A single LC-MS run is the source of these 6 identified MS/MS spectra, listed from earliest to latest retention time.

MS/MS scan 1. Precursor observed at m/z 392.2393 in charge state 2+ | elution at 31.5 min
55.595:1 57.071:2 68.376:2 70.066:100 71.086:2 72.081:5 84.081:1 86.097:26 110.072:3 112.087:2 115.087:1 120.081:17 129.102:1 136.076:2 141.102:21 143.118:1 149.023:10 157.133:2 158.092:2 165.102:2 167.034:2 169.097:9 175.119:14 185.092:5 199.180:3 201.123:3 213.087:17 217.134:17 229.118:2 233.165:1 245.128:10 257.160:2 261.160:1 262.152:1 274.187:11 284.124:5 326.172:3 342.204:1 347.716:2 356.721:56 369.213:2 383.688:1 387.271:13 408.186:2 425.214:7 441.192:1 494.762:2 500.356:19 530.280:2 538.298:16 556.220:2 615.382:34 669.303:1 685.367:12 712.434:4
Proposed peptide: APDIIVR - 0.99
PTMs: none
Error: -1.3 ppm
Share of listed intensity explained: 73%
Organism: Paracoccus denitrificans
Observed mass: 782.464 Da
Stretches of unproven order: none
Peaks accounted for:
- y1, 175.119
- y2, 274.187
- y3, 387.271
- y4, 500.356
- y5, 615.382
- y6, 712.434
- y6^2, 356.721
- b2, 169.097
- b3, 284.124
- y1-NH3, 158.092
- y2-NH3, 257.160
- y6-H2O^2, 347.716
- a2, 141.102
- PD-CO internal, 185.092
- DI-CO internal, 201.123
- PD internal, 213.087
- DI internal, 229.118
- PDI internal, 326.172
- DII internal, 342.204
- immonium P, 70.066
- immonium V, 72.081
- immonium L/I, 86.097
- immonium R-NH3, 112.087

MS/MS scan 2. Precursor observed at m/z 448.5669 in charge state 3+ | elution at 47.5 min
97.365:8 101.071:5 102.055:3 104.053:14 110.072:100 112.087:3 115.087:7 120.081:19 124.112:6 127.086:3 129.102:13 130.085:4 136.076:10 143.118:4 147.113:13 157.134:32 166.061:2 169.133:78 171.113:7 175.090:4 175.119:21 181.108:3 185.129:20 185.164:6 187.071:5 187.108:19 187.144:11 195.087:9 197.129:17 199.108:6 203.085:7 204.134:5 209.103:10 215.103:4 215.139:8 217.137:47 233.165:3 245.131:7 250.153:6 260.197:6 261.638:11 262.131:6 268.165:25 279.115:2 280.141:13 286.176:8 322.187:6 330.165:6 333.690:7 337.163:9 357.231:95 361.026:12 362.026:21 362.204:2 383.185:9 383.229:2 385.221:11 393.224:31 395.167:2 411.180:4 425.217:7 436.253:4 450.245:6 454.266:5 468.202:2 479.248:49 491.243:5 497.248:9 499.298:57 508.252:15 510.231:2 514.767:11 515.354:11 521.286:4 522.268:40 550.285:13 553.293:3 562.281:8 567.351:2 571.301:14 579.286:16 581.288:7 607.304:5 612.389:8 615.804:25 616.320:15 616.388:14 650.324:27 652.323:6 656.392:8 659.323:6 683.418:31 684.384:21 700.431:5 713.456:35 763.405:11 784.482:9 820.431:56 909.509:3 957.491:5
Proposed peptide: LMAAHGLAADAFR - 0.99
PTMs: none
Error: -2.0 ppm
Share of listed intensity explained: 36%
Organism: Paracoccus denitrificans
Observed mass: 1342.679 Da
Stretches of unproven order: none
Peaks accounted for:
- y1, 175.119
- y2, 322.187
- y3, 393.224
- y4, 508.252
- y5, 579.286
- y6, 650.324
- y7, 763.405
- y8, 820.431
- y9, 957.491
- y9^2, 479.248
- y10^2, 514.767
- y11^2, 550.285
- y12^2, 615.804
- b2, 245.131
- b6, 581.288
- a2, 217.137
- a6, 553.293
- AAH internal, 280.141
- AAHG internal, 337.163
- MAAH internal, 411.180
- immonium M, 104.053
- immonium H, 110.072
- immonium R-NH3, 112.087
- immonium F, 120.081
Probably mixed in: RLDWIHPYSR [z=3] - b3 385.221, y3 425.217, y4 522.268, b4 571.301, y5 659.323, b5 684.384

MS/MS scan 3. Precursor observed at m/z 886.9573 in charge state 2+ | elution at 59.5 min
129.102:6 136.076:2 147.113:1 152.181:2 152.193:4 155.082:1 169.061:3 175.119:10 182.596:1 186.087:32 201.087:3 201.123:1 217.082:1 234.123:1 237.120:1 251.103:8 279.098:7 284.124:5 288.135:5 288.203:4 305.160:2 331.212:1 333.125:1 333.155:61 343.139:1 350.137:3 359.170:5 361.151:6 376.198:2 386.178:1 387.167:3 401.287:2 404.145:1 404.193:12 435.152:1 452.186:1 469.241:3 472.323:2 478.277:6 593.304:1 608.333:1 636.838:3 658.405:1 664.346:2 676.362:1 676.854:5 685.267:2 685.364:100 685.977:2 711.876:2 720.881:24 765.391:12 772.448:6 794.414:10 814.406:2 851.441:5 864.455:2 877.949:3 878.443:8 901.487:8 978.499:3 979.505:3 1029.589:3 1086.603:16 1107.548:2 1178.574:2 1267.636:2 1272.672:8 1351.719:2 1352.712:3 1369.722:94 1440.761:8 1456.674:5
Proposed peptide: ANFAPGEGKENWAILR - 0.99
PTMs: none
Error: -0.3 ppm
Share of listed intensity explained: 81%
Organism: Paracoccus denitrificans
Observed mass: 1771.900 Da
Stretches of unproven order: none
Peaks accounted for:
- y1, 175.119
- y2, 288.203
- y3, 401.287
- y4, 472.323
- y5, 658.405
- y6, 772.448
- y7, 901.487
- y8, 1029.589
- y9, 1086.603
- y10^2, 608.333
- y11, 1272.672
- y11^2, 636.838
- y12, 1369.722
- y12^2, 685.364
- y13, 1440.761
- y13^2, 720.881
- y14^2, 794.414
- y15^2, 851.441
- b2, 186.087
- b3, 333.155
- b4, 404.193
- y12-H2O, 1351.719
- y12-H2O^2, 676.362
- y12-NH3^2, 676.854
- y13-H2O^2, 711.876
- b2-NH3, 169.061
- b4-H2O, 386.178
- b4-NH3, 387.167
- a3, 305.160
- a4, 376.198
- prec-H2O^2, 877.949
- prec-NH3^2, 878.443
- PG internal, 155.082
- PGE internal, 284.124
- PGEGK internal, 469.241
- y12-H2O M+1, 1352.712

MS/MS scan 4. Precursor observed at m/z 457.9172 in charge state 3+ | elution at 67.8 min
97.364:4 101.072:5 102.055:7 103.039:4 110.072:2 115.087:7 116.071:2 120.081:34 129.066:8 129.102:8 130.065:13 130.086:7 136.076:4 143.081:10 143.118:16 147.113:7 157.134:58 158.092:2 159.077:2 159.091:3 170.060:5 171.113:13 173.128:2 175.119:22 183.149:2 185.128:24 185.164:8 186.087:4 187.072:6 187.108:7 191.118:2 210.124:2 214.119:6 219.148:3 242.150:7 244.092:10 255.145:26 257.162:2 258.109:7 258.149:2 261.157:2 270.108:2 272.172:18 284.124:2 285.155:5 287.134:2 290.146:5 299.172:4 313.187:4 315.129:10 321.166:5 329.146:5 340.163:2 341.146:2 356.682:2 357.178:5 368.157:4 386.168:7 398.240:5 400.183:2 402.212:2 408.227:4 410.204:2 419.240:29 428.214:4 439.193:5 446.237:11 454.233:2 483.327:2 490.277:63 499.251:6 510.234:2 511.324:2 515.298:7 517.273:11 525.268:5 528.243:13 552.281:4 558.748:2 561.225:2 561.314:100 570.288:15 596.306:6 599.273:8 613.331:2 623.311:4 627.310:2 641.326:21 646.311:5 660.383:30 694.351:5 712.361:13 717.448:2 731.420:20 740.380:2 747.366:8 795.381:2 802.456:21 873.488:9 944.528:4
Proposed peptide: ALGADAAAAVAAFPR - 0.99
PTMs: none
Error: -0.6 ppm
Share of listed intensity explained: 73%
Organism: Paracoccus denitrificans
Observed mass: 1370.730 Da
Stretches of unproven order: A1-L2
Peaks accounted for:
- y1, 175.119
- y2, 272.172
- y3, 419.240
- y3^2, 210.124
- y4, 490.277
- y5, 561.314
- y6, 660.383
- y7, 731.420
- y8, 802.456
- y9, 873.488
- y10, 944.528
- b2, 185.128
- b3, 242.150
- b4, 313.187
- b5, 428.214
- b6, 499.251
- b7, 570.288
- b8, 641.326
- b9, 712.361
- y1-NH3, 158.092
- y2-NH3, 255.145
- y3-NH3, 402.212
- b5-H2O, 410.204
- b7-H2O, 552.281
- b8-H2O, 623.311
- b9-H2O, 694.351
- a2, 157.134
- a8, 613.331
- GA-CO internal, 101.072
- AA-CO internal, 115.087
- GA internal, 129.066
- AA internal, 143.081
- LG-CO internal, 143.118
- AD-CO internal, 159.077
- LG internal, 171.113
- AD internal, 187.072
- AAA internal, 214.119
- GAD internal, 244.092
- ADA internal, 258.109
- AAAA internal, 285.155
- GADA internal, 315.129
- ADAA internal, 329.146
- LGAD internal, 357.178
- immonium F, 120.081
Probably mixed in: LVANLLTEAGVDR [z=3] - y2 290.146, b4 398.240, y4 446.237, b5 511.324, y5 517.273, y6 646.311, y7 747.366

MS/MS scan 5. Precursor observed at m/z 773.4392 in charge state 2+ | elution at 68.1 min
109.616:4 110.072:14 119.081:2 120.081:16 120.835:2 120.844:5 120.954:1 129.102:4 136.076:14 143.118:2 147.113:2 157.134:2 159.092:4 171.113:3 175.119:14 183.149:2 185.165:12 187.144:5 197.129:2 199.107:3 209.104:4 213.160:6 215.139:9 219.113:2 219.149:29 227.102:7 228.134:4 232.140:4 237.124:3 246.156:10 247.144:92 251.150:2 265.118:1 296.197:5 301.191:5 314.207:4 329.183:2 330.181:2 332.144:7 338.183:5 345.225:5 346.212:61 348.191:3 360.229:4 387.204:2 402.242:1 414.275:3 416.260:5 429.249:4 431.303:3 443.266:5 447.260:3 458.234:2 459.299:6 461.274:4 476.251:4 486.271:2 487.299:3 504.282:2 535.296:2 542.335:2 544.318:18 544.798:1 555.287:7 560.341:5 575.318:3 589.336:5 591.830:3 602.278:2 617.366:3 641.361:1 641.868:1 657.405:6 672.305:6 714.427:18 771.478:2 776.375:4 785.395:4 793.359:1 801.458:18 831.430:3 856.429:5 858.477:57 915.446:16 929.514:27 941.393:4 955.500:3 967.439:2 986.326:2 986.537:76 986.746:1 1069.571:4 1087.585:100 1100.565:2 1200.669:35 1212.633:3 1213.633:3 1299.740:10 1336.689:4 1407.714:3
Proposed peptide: VFVITGAGSGLGAAVAR - 0.99
PTMs: none
Error: -2.3 ppm
Share of listed intensity explained: 76%
Organism: Paracoccus denitrificans
Observed mass: 1544.864 Da
Stretches of unproven order: V1-F2
Peaks accounted for:
- y1, 175.119
- y2, 246.156
- y3, 345.225
- y4, 416.260
- y5, 487.299
- y6, 544.318
- y7, 657.405
- y8, 714.427
- y9, 801.458
- y10, 858.477
- y11, 929.514
- y12, 986.537
- y13, 1087.585
- y14, 1200.669
- y15, 1299.740
- b2, 247.144
- b3, 346.212
- b4, 459.299
- b5, 560.341
- b6, 617.366
- y13-H2O, 1069.571
- y13-H2O^2, 535.296
- y14-H2O^2, 591.830
- y15-H2O^2, 641.361
- b5-H2O, 542.335
- a2, 219.149
- a4, 431.303
- GL-CO internal, 143.118
- GL internal, 171.113
- VI-CO internal, 185.165
- IT-CO internal, 187.144
- IT-H2O internal, 197.129
- VI internal, 213.160
- IT internal, 215.139
- GLG internal, 228.134
- VIT-H2O internal, 296.197
- VIT internal, 314.207
- FVI internal, 360.229
- FVIT internal, 461.274
- immonium F, 120.081
- y15-H2O^2 M+1, 641.868
Probably mixed in: NEPHGGWYYEQVALGYNYR [z=3] - y2 338.183, y5 672.305, y6 785.395, y7 856.429, b8 941.393, y8 955.500

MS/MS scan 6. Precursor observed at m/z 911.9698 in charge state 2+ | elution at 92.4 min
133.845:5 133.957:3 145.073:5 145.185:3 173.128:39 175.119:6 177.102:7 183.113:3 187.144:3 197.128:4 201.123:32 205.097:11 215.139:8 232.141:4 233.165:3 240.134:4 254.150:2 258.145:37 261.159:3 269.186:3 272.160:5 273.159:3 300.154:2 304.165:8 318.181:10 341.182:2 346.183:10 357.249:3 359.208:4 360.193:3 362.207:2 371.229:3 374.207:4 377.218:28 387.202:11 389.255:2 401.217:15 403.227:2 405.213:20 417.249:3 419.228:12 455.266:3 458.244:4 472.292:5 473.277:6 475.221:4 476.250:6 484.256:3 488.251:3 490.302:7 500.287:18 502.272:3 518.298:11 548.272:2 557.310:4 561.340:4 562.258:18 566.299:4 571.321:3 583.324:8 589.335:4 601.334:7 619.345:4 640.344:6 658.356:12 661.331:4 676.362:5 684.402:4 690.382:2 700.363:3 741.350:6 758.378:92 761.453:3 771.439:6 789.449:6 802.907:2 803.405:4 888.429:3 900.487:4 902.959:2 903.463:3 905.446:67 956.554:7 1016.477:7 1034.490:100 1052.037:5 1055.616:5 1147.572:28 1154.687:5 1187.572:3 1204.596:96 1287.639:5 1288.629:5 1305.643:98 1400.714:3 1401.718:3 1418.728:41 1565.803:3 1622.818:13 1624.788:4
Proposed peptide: TVGFLTGIEFPVSENGR - 0.99
PTMs: none
Error: -0.6 ppm
Share of listed intensity explained: 85%
Organism: Paracoccus denitrificans
Observed mass: 1821.925 Da
Stretches of unproven order: T1-V2
Peaks accounted for:
- y1, 175.119
- y2, 232.141
- y3, 346.183
- y4, 475.221
- y5, 562.258
- y6, 661.331
- y7, 758.378
- y8, 905.446
- y9, 1034.490
- y10, 1147.572
- y11, 1204.596
- y12, 1305.643
- y13, 1418.728
- y14, 1565.803
- y15, 1622.818
- b2, 201.123
- b3, 258.145
- b4, 405.213
- b5, 518.298
- b6, 619.345
- b7, 676.362
- b8, 789.449
- y7-NH3, 741.350
- y9-H2O, 1016.477
- y11-NH3, 1187.572
- y12-H2O, 1287.639
- y13-H2O, 1400.714
- y15-H2O^2, 802.907
- y15-NH3^2, 803.405
- b2-H2O, 183.113
- b3-H2O, 240.134
- b4-H2O, 387.202
- b5-H2O, 500.287
- b6-H2O, 601.334
- b7-H2O, 658.356
- b8-H2O, 771.439
- b9-H2O, 900.487
- a2, 173.128
- a4, 377.218
- a5, 490.302
- a8, 761.453
- prec-H2O^2, 902.959
- prec-NH3^2, 903.463
- GF-CO internal, 177.102
- LT-CO internal, 187.144
- PV internal, 197.128
- GF internal, 205.097
- LT internal, 215.139
- FL-CO internal, 233.165
- LTG-H2O internal, 254.150
- FL internal, 261.159
- LTG internal, 272.160
- GIE internal, 300.154
- VGF internal, 304.165
- GFL internal, 318.181
- FLT internal, 362.207
- VGFL internal, 417.249
- GFLT internal, 419.228
- y13-H2O M+1, 1401.718

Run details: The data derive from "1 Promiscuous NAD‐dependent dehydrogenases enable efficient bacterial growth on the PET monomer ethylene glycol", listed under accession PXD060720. The sample comes from Paracoccus denitrificans SD1. Sample details: material: cells. Digestion protease: trypsin. Measured on Orbitrap Exploris 480 (HCD).